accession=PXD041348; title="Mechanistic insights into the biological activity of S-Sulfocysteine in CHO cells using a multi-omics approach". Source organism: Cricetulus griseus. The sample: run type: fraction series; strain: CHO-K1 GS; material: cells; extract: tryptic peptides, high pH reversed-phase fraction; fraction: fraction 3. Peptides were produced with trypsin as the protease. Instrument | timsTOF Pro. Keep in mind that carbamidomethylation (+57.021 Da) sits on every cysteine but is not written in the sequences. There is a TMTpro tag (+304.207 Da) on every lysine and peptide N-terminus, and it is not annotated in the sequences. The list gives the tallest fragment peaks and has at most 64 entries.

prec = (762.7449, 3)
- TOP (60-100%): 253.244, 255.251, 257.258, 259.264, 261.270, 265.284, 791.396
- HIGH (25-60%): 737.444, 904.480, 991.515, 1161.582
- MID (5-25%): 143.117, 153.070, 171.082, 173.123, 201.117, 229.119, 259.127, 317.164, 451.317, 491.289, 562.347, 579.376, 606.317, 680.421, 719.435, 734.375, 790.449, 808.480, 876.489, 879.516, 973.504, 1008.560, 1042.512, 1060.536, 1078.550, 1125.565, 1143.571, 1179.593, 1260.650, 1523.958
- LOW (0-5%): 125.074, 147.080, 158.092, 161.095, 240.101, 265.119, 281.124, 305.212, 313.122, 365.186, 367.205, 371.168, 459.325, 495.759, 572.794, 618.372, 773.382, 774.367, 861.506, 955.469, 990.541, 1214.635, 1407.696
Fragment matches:
451.317	y1 +K
579.376	y2 +Q
680.421	y3 +T
737.444	y4 +G
808.480	y5 +A
879.516	y6 +A
1008.560	y7 +E
491.289	b1 +W
606.317	b2 +D
734.375	b3 +Q
791.396	b4 +G
904.480	b5 +L
991.515	b6 +S
1078.550	b7 +S
1179.593	b8 +T
1407.696	b10 +VE
562.347	y2-NH3
719.435	y4-H2O
861.506	y6-H2O
990.541	y7-H2O
773.382	b4-H2O
774.367	b4-NH3
973.504	b6-H2O
1060.536	b7-H2O
1161.582	b8-H2O
1260.650	b9-H2O
876.489	a5
305.212	whole tag
Best match: WDQGLSSTVEAAGTQK
How sure: 99%
Molecular formula: C87[13C]14H162N22[15N]4O33 | Calculated monoisotopic mass: 2285.2149 Da | Explained intensity: 38% | Backbone bonds with an ion: 15 of 15 | Precursor neutral mass: 2285.213 Da | Residues whose order the peaks leave open: none